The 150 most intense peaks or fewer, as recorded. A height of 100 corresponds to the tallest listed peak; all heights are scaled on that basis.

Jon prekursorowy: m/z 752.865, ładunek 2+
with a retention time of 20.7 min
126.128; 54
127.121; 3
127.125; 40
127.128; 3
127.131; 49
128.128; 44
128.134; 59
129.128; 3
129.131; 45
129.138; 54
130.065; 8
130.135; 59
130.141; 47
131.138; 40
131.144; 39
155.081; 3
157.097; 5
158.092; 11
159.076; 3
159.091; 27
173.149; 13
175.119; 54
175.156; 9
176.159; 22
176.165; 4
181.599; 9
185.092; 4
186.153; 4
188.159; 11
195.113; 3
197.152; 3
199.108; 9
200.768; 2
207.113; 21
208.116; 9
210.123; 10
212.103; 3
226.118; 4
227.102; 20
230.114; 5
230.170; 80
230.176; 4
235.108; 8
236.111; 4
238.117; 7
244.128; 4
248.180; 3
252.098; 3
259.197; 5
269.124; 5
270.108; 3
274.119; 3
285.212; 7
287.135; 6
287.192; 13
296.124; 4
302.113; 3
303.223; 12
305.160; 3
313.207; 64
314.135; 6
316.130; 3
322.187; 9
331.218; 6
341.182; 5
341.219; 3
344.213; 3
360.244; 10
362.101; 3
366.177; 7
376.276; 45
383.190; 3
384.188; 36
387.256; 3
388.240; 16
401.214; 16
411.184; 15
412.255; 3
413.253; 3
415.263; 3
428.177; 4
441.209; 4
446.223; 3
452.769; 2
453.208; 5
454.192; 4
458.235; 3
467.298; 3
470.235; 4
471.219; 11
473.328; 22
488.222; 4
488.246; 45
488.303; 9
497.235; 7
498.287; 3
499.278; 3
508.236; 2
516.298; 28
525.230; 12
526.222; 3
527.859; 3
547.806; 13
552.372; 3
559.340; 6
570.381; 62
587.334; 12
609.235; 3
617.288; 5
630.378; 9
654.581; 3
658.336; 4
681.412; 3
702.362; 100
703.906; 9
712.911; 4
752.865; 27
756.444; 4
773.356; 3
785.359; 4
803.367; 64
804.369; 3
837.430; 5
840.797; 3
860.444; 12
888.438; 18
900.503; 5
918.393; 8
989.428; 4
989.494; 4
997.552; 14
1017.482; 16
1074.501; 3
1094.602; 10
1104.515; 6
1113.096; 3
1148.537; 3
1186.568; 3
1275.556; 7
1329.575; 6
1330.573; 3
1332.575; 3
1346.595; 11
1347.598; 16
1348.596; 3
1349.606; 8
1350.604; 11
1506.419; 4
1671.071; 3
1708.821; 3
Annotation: reporter 126.128, reporter 127.121, reporter 127.125, reporter 127.128, reporter 127.131, reporter 128.128, reporter 128.134, reporter 129.128, reporter 129.131, reporter 129.138, reporter 130.135, reporter 130.141, reporter 131.138, reporter 131.144, int. SP-CO 157.097, y1-NH3 158.092, immonium W 159.091, y1 175.119, int. SP 185.092, int. PE-CO 199.108, int. TQ-H2O 212.103, int. PE 227.102, int. TQ 230.114, whole tag 230.170, a1 259.197, int. DW-CO 274.119, y2-NH3 287.135, b1 287.192, int. ESP-H2O 296.124, int. DW 302.113, int. ESP 314.135, int. WE 316.130, a2 360.244, y3-NH3 384.188, b2 388.240, y3 401.214, y4-H2O 470.235, y4-NH3 471.219, y4 488.246, a3 488.303, b3-H2O 498.287, b3 516.298, a4 559.340, b4 587.334, y5 617.288, b5 702.362, p^2 752.865, y6-H2O 785.359, y6 803.367, y6 M+1 804.369, a6 860.444, b6 888.438, y7 918.393, y8 989.428, a7 989.494, b7 1017.482, b8 1104.515
First choice: (+229.16)-GTQADWESPER - 99%
Monoisotopic mass: 1503.7157 Da
Cleavages seen: 9 of 10
From protein: Voltage-dependent R-type calcium channel subunit alpha-1E (Cacna1e, Q07652)
Residues: 2015-2025
Organism: Rattus norvegicus

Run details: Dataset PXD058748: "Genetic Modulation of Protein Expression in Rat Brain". Organism(s): Rattus norvegicus. Experimental condition: material: whole brain. Digested with trypsin. Instrument and fragmentation method: Orbitrap Fusion, HCD.